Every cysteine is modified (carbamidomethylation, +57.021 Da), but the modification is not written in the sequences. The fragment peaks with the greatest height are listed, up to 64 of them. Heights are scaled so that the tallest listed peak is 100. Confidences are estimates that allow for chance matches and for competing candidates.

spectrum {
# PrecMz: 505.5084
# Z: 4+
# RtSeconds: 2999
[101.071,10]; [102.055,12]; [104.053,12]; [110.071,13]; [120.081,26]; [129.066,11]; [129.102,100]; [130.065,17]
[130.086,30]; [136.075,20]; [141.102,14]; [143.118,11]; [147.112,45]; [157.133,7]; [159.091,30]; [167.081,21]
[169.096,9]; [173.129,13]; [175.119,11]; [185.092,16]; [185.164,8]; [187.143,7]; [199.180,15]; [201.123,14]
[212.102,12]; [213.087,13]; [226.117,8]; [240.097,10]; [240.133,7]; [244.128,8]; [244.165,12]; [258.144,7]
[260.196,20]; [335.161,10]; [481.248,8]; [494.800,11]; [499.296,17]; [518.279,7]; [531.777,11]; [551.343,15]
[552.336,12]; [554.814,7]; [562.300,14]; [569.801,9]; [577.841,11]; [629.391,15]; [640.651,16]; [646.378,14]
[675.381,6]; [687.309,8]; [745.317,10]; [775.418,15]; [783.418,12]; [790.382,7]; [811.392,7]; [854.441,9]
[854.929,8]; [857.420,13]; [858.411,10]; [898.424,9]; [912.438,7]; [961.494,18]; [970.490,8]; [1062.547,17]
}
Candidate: VPDKADSMLTWEKEELK 0.99
Formula: C89H143N21O30S | Theoretical neutral mass: 2018.0030 Da | Precursor mass error: +0.7 ppm | Matched intensity: 41% | Protein: Tektin-like protein 1 (TEKTL1, Q8IYK2) | Position in protein: 191-207 | Protein's organism: Homo sapiens | Observed mass: 2018.004 Da
Fragment ions: 129.102 [y_1-H2O+], 147.112 [y_1+], 159.091 [imm. W], 130.086 [y_1-NH3+], 260.196 [y_2+], 961.494 [y_7+], 1062.547 [y_8+], 640.651 [y_16+++], 775.418 [y_6+], 646.378 [y_5+], 102.055 [imm. E], 104.053 [imm. M], 531.777 [y_8++], 854.441 [y_14++], 481.248 [y_7++], 518.279 [y_4+], 790.382 [y_13++]

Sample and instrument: The sample comes from Homo sapiens. Sample conditions: material: ejaculated spermatozoa. Digestion was done with trypsin. Tandem mass spectra were obtained by HCD.